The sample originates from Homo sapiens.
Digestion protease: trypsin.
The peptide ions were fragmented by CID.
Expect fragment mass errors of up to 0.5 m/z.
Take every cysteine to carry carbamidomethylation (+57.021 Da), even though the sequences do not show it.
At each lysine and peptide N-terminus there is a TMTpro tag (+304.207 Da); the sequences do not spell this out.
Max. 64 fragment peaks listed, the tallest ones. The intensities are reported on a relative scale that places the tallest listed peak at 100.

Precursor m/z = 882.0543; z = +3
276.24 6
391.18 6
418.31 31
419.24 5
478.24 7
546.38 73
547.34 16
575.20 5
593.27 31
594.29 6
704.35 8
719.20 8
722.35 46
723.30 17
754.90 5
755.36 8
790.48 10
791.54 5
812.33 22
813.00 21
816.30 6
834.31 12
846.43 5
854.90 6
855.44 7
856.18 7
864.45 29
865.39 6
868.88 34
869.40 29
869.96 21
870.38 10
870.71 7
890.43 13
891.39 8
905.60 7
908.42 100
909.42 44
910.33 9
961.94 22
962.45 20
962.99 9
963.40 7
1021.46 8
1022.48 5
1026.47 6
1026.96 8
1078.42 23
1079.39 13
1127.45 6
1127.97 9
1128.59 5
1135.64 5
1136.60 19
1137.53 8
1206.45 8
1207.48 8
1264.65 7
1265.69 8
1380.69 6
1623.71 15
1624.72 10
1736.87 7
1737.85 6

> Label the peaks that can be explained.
{"y2": 276.24, "y3": 391.18, "y4": 478.24, "y5": 593.27, "y6": 722.35, "y7": 908.42, "y8": 1021.46, "y9": 1136.60, "y10": 1265.69, "y11": 1380.69, "y13(2+)": 813.00, "b1": 418.31, "b2": 546.38, "b4": 790.48, "b5": 905.60, "b7": 1135.64, "b8": 1264.65, "b10(2+)": 754.90, "b11": 1623.71, "b11(2+)": 812.33, "b12": 1736.87, "b12(2+)": 868.88, "b13(2+)": 961.94, "b14(2+)": 1026.47, "b16(2+)": 1127.97, "y5-H2O": 575.20, "y6-H2O": 704.35, "y7-H2O": 890.43, "b1 13C": 419.24, "b2 13C": 547.34, "y5 13C": 594.29, "y6 13C": 723.30, "b4 13C": 791.54, "y7 13C": 909.42, "y8 13C": 1022.48, "y9 13C": 1137.53, "b12 13C": 1737.85}

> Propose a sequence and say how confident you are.
1. IQPFDDDEDEDIWEDSDTR - 99%

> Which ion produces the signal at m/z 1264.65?
m/z 1264.65: b8, the first 8 residues (IQPFDDDE), charge 1+.

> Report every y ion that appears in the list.
y2, y3, y4, y5, y6, y7, y8, y9, y10, y11 and y13.

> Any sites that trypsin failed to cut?
None were missed.